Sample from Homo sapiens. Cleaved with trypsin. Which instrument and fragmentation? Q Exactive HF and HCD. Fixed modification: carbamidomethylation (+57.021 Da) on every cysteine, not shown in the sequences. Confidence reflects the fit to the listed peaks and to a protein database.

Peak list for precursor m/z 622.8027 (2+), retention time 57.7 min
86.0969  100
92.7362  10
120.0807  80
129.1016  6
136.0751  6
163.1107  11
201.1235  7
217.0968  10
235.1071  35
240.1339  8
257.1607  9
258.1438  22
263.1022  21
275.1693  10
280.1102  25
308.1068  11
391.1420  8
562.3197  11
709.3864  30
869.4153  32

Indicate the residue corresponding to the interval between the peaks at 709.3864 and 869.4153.
It works out to 160.0289, which fits cysteine (C) with carbamidomethylation (residue mass 160.0306).

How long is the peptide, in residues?
The peptide has 10 residues.

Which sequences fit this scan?
FDICFTSVQK
Estimated probability: 99%

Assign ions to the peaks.
* 275.1693 = y2
* 562.3197 = y5
* 709.3864 = y6
* 869.4153 = y7
* 263.1022 = b2
* 129.1016 = y1-H2O
* 257.1607 = y2-H2O
* 258.1438 = y2-NH3
* 235.1071 = a2
* 280.1102 = int CF-CO
* 308.1068 = int CF
* 86.0969 = immonium L/I
* 120.0807 = immonium F

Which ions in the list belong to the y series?
y2, y5, y6 and y7.